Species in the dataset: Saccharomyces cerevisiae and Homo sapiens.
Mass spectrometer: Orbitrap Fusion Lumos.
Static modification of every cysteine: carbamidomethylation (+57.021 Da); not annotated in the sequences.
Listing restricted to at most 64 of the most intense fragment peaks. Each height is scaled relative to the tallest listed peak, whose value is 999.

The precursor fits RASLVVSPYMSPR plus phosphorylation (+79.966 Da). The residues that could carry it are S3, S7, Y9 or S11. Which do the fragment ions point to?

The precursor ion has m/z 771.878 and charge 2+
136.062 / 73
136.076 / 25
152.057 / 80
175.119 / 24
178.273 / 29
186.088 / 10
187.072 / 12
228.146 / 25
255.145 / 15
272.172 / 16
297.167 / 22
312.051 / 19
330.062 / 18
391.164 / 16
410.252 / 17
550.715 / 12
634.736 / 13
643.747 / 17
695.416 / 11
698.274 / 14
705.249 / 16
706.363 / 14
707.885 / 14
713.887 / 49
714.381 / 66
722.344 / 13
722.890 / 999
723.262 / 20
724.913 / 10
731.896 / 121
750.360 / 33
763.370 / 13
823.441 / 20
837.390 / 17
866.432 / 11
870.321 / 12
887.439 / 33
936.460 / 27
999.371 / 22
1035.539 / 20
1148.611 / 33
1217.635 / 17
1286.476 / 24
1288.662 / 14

The modification must be on S3, not on S7, to fit y(7) at 837.390, y(8) at 936.460 and y(10) at 1148.611. The signal assigned to y(6) at 750.360, y(8) at 936.460 and y(10) at 1148.611 is compatible with S3 and not with Y9. The signal assigned to y(6) at 750.360, y(8) at 936.460 and y(10) at 1148.611 is compatible with S3 and not with S11. Site: S3. Peptide: RAS(+79.97)LVVSPYMSPR.

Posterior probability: 0.99
Peak assignments: 175.119 y(1), 272.172 y(2), 750.360 y(6), 837.390 y(7), 936.460 y(8), 1035.539 y(9), 1148.611 y(10), 228.146 b(2), 706.363 b(6), 255.145 y(2)-NH3, 1217.635 y(11)-H3PO4, 1288.662 y(12)-H3PO4, 297.167 b(3)-H3PO4, 410.252 b(4)-H3PO4, 695.416 b(7)-H3PO4, 722.890 p-H3PO4 2+, 763.370 p-NH3 2+, 136.076 imm(Y)